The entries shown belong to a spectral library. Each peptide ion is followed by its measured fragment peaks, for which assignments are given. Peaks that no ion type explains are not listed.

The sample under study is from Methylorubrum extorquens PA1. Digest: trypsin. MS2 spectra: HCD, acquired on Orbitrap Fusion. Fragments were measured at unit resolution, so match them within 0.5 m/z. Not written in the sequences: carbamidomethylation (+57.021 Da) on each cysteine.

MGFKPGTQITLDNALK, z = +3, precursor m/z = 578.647
120.21 = 13 (imm F)
129.09 = 94 (y1-H2O)
161.11 = 13 (a2)
189.15 = 18 (b2)
336.32 = 16 (b3)
415.31 = 19 (b8-H2O++)
481.07 = 11 (b9++)
560.44 = 33 (y5)
635.85 = 30 (y12++)
673.43 = 43 (y6)
774.38 = 100 (y7)
775.44 = 47 (y7 13C)
847.51 = 32 (b8)
887.61 = 26 (y8)
888.46 = 14 (y8 13C)
1270.84 = 27 (y12)
Estimated confidence: confident

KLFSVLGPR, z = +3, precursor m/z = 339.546
120.15 = 8 (imm F)
175.08 = 36 (y1)
214.19 = 6 (a2)
225.13 = 5 (b2-NH3)
229.77 = 20 (b4-H2O++)
255.12 = 11 (y2-NH3)
272.12 = 19 (y2)
312.10 = 15 (y3-NH3)
329.14 = 100 (y3)
371.19 = 9 (b3-H2O)
389.20 = 5 (b3)
442.25 = 58 (y4)
443.20 = 23 (y4 13C)
458.20 = 22 (b4-H2O)
459.21 = 9 (b4-H2O 13C)
476.31 = 13 (b4)
477.35 = 4 (b4 13C)
541.27 = 3 (y5)
575.35 = 14 (b5)
576.36 = 3 (b5 13C)
Estimated confidence: confident